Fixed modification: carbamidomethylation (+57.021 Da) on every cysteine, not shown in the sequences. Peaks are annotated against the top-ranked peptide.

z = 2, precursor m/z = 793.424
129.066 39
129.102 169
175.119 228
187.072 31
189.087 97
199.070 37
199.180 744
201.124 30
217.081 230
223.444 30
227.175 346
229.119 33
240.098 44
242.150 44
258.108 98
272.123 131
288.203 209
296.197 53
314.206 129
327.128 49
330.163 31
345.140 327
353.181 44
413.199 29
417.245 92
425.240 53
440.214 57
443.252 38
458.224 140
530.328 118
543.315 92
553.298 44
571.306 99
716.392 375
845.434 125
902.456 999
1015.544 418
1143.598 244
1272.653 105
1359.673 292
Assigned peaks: 175.119 [y1]; 288.203 [y2]; 417.245 [y3]; 530.328 [y4]; 716.392 [y6]; 845.434 [y7]; 902.456 [y8]; 1015.544 [y9]; 1143.598 [y10]; 1359.673 [y12]; 227.175 [b2]; 314.206 [b3]; 443.252 [b4]; 571.306 [b5]; 296.197 [b3-H2O]; 425.240 [b4-H2O]; 553.298 [b5-H2O]; 199.180 [a2]; 543.315 [a5]; 187.072 [int GE]; 189.087 [int SE-CO]; 199.070 [int SE-H2O]; 201.124 [int LS]; 217.081 [int SE]; 240.098 [int EQ-H2O]; 242.150 [int QL]; 258.108 [int EQ]; 327.128 [int SEQ-H2O]; 330.163 [int LSE]; 345.140 [int SEQ]; 458.224 [int LSEQ]
Rank 1: LLSEQLGEGEIELR, 99%
Chemical formula: C68H116N18O25
Share of listed intensity explained: 90%
From protein: Probable ketoamine kinase YniA (yniA, P58065)
Species: Escherichia coli

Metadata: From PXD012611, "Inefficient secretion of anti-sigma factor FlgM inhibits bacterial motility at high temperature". The biological source of the sample is Escherichia coli. SLS lysis with heat and sonication, reduction, alkylation, trypsin digestion, C18 cleanup; pooled peptides split into 6 high-pH fractions for library; nanoLC C18 on Q Exactive Plus, DDA top10 for library, DIA 19 windows for samples. Sample conditions: run type: fraction series; material: cells; pool: peptides of all growth temperatures (37°C and 42°C); extract: high pH reversed-phase peptide fraction. The proteins underwent trypsin digestion.